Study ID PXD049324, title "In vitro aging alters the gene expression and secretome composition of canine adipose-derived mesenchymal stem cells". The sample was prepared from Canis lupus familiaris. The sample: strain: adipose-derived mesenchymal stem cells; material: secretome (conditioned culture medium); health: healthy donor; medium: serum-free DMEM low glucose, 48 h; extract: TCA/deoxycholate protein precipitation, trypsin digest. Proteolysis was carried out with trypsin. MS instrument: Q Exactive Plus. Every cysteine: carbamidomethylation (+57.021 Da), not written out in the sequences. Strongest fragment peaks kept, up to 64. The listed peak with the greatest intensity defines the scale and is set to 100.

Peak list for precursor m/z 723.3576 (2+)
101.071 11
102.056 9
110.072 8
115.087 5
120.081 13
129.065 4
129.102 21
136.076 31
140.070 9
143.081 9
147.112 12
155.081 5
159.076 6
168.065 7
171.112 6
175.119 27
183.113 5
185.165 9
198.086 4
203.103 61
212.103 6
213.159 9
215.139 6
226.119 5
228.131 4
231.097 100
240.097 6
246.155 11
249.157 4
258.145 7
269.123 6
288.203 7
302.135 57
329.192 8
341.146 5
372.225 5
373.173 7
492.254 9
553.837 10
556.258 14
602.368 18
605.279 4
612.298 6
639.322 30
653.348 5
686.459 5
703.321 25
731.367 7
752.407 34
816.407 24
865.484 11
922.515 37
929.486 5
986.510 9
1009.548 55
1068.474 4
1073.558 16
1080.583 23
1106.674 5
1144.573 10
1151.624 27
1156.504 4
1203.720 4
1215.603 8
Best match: TEAASGLLFYM[Oxidation]AR 99%
Modified residues: oxidation on M11; Chemical formula: C64H100N16O20S; Monoisotopic mass: 1444.7021 Da; Precursor error: -1.0 ppm; Explained intensity: 75%; Cleavages seen: 10 of 12; Observed mass: 1444.701 Da; Residues the ladder does not order: T1-E2, Y10-M11
Peak annotations: {"b2": 231.097, "a2": 203.103, "b3": 302.135, "y9-CH4SO": 1009.548, "y8-CH4SO": 922.515, "y6-CH4SO": 752.407, "Y immonium": 136.076, "y5-CH4SO": 639.322, "y1": 175.119, "y11-CH4SO": 1151.624, "y5": 703.321, "y6": 816.407, "y10-CH4SO": 1080.583, "y9": 1073.558, "y4": 556.258, "F immonium": 120.081, "y2": 246.155, "y10": 1144.573, "y4-CH4SO": 492.254, "E immonium": 102.056, "y8": 986.510, "internal-AA": 143.081, "y11": 1215.603, "y3-CH4SO": 329.192, "internal-SGL": 258.145, "b4": 373.173, "internal-AS": 159.076, "internal-GL": 171.112, "b7-H2O": 612.298, "internal-AA-CO": 115.087, "y7": 929.486}